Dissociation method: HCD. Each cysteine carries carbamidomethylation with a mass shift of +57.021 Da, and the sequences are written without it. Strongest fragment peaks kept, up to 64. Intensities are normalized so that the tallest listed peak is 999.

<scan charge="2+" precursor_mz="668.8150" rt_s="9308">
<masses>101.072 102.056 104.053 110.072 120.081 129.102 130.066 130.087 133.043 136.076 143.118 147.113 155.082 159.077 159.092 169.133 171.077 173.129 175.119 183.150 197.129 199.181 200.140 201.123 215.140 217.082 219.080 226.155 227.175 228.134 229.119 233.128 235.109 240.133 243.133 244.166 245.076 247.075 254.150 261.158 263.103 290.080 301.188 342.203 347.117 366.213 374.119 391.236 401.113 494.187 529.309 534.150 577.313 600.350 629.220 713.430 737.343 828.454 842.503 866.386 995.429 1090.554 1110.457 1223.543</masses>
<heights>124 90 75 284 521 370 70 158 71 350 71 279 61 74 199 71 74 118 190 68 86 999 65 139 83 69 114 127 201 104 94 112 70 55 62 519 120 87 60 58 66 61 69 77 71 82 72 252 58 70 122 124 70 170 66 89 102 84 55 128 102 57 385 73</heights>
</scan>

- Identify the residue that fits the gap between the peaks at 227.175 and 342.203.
  The interval measures 115.028 and matches aspartate (D), residue mass 115.027.

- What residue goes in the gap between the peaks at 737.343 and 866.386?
  The step is 129.043; glutamate (E) has residue mass 129.043 and matches it.

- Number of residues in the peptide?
  10 residues long.

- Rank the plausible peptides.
  * LLDEECWFPK (99%)

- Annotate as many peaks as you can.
  147.113 -> y1 | 244.166 -> y2 | 391.236 -> y3 | 577.313 -> y4 | 737.343 -> y5 | 866.386 -> y6 | 995.429 -> y7 | 1110.457 -> y8 | 1223.543 -> y9 | 227.175 -> b2 | 342.203 -> b3 | 129.102 -> y1-18 | 130.087 -> y1-17 | 226.155 -> y2-18 | 199.181 -> a2 | 201.123 -> internal-LD-28 | 217.082 -> internal-DE-28 | 229.119 -> internal-LD | 245.076 -> internal-DE | 290.080 -> internal-EC | 347.117 -> internal-CW | 374.119 -> internal-DEE | 494.187 -> internal-CWF | 534.150 -> internal-DEEC | 102.056 -> imm. E | 120.081 -> imm. F | 133.043 -> imm. C(cam) | 159.092 -> imm. W